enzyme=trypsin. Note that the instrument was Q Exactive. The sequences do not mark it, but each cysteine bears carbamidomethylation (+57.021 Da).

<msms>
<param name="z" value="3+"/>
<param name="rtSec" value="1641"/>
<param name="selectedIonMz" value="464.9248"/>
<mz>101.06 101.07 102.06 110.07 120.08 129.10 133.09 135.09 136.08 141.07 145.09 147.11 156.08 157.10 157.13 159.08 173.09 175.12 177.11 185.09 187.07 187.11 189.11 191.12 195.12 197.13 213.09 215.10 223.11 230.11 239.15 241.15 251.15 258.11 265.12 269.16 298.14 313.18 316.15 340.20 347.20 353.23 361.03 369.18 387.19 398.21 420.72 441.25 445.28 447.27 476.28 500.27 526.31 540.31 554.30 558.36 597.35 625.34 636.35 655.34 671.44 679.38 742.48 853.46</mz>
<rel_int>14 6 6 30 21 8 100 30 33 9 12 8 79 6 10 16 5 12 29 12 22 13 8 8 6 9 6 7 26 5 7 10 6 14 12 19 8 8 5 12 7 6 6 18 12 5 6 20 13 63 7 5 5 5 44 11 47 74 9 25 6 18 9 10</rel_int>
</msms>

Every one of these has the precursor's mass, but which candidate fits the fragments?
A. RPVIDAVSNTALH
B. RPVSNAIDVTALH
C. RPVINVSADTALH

Answer: B
Totals of matched b and y ions: 5 for A, 11 for B and 5 for C.

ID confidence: near certain, 99%
Annotation: 156.08 = y1 | 269.16 = y2 | 340.20 = y3 | 441.25 = y4 | 540.31 = y5 | 655.34 = y6 | 353.23 = b3 | 554.30 = b5 | 625.34 = b6 | 313.18 = b6(2+) | 853.46 = b8 | 251.15 = y2-18 | 526.31 = a5 | 597.35 = a6 | 298.14 = internal-DVT-18 | 316.15 = internal-DVT | 387.19 = internal-DVTA | 398.21 = internal-PVSN | 110.07 = imm H
Another precursor seems to contribute: GEALLAQVK, 2+, precursor 464.78. Ions: 147.11 = y1 | 187.07 = b2 | 258.11 = b3 | 445.28 = y4 | 558.36 = y5 | 671.44 = y6 | 742.48 = y7